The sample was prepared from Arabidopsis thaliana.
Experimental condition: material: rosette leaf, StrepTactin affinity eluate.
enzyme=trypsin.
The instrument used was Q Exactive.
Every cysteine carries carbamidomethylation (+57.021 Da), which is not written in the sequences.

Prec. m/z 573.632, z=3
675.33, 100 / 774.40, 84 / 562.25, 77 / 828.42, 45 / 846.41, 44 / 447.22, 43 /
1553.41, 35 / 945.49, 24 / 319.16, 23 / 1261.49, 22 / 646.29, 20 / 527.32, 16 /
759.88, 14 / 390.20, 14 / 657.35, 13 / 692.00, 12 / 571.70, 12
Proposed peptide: VTVSKDDTVVLDGAGDK [confident]
Modifications: none
Molecular formula: C72H123N19O29
Calculated mass: 1717.8734 Da
Explained intensity: 78%
Cleavages seen: 8 of 16
Observed mass: 1717.874 Da
Order taken from the database: V1-T2, V3-T8, G15-K17
Matched peaks: [(319.16, "y3 +GDK"), (390.20, "y4 +A"), (447.22, "y5 +G"), (562.25, "y6 +D"), (675.33, "y7 +L"), (774.40, "y8 +V"), (759.88, "y15^2"), (846.41, "b8"), (945.49, "b9 +V"), (828.42, "b8-H2O")]